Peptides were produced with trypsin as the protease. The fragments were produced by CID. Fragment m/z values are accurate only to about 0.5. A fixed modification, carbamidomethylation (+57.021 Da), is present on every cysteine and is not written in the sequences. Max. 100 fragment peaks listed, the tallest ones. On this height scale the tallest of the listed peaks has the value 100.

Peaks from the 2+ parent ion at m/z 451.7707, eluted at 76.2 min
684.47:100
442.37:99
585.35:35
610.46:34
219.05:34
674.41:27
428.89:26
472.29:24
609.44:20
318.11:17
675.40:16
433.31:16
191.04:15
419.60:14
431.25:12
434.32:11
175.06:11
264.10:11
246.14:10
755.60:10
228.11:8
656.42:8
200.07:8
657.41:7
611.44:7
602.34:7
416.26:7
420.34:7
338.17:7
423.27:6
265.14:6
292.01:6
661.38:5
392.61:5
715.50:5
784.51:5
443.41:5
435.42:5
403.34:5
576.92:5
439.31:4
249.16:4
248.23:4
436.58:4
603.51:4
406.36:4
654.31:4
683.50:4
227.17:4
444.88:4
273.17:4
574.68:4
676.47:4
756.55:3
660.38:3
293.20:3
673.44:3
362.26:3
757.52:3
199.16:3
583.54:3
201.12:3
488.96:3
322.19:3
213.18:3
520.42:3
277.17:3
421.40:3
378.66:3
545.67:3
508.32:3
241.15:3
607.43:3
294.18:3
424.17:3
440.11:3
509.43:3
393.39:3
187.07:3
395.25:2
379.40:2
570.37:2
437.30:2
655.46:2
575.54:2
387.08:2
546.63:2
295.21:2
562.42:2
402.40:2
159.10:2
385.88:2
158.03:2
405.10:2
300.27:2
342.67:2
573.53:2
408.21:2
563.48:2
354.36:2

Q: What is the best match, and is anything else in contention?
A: FAVLPEVK [very strong, 99%]

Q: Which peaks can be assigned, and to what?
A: 684.47 y6; 442.37 parent-18^2; 585.35 y5; 219.05 b2; 472.29 y4; 318.11 b3; 191.04 a2; 431.25 b4; 246.14 y2; 755.60 y7

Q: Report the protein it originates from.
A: Quinol oxidase subunit 1 (qoxB, P34956), residues 549 to 556.

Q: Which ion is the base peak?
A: The m/z 684.47 peak is y6, meaning the last 6 residues (VLPEVK), charge 1+.

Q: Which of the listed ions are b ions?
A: b2, b3 and b4.

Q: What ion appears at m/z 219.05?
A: Ion: b2. m/z: 219.05. Corresponds to the first 2 residues (FA), charge 1+.